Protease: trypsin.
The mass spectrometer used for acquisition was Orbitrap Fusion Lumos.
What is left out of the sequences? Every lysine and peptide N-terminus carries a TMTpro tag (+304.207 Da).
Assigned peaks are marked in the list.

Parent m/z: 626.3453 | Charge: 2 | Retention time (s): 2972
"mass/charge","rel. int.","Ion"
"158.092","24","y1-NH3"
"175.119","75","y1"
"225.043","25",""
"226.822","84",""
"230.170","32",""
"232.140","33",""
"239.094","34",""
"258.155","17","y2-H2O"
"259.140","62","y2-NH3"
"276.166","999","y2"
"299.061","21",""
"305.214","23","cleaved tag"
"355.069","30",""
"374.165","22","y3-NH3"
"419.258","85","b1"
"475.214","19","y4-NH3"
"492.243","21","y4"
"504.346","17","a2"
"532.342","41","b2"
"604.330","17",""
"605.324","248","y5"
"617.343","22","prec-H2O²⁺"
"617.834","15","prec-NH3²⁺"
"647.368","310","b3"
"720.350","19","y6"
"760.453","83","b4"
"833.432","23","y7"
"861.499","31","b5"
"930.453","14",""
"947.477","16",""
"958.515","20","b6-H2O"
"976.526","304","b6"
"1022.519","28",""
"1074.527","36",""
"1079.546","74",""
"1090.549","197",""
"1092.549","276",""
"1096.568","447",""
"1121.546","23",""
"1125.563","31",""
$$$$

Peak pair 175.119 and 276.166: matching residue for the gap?
Gap of 101.047 observed, consistent with residue mass 101.048 for threonine (T).

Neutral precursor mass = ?
1250.676 Da, i.e. (m/z − 1.00728) × 2.

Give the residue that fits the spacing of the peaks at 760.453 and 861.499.
Difference 101.046, in line with threonine (T) (residue mass 101.048).

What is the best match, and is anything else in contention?
NLDITDTR (firm, 99%)

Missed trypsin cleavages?
Zero missed sites.